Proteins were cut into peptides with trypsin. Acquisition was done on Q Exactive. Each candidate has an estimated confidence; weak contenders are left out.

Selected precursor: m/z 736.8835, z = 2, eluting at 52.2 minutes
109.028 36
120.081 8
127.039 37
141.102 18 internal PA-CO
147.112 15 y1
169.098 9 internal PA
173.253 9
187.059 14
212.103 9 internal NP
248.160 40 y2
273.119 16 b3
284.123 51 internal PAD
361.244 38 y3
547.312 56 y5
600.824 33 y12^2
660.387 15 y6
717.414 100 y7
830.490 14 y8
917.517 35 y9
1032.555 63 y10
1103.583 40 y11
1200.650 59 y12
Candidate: ASNPADSLGLGELTK
Confidence in the match: secure
Chemical formula: C62H105N17O24
Calculated monoisotopic mass: 1471.7518 Da
Precursor error: +0.4 ppm
Intensity explained: 86%
Backbone bonds with an ion: 11 of 14
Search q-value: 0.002
Protein match: Uncharacterized protein (AFUA_1G13670, E9R0F1)
Neutral mass: 1471.752 Da
Residues the ladder does not order: A1-N3, G11-E12